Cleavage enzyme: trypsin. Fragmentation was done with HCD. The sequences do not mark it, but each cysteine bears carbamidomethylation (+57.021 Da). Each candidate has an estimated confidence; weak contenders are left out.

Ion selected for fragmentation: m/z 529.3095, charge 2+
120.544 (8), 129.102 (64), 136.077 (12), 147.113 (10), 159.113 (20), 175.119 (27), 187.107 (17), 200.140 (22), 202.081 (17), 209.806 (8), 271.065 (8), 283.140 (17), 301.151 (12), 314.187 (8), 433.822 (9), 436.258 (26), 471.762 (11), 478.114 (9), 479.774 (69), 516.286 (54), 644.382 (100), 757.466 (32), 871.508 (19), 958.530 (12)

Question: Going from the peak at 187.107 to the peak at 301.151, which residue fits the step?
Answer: The two peaks differ by 114.044; this matches asparagine (N), residue mass 114.043.

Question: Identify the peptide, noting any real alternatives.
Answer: VSNIKNNLR
Est. probability: 0.99

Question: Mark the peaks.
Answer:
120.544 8 unassigned
129.102 64 unassigned
136.077 12 unassigned
147.113 10 unassigned
159.113 20 a2
175.119 27 y1
187.107 17 b2
200.140 22 unassigned
202.081 17 int SN
209.806 8 unassigned
271.065 8 unassigned
283.140 17 b3-H2O
301.151 12 b3
314.187 8 unassigned
433.822 9 unassigned
436.258 26 y7++
471.762 11 unassigned
478.114 9 unassigned
479.774 69 y8++
516.286 54 y4
644.382 100 y5
757.466 32 y6
871.508 19 y7
958.530 12 unassigned

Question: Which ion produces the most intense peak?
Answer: The peak at m/z 644.382 comes from y5, that is, the last 5 residues (KNNLR), charge 1+.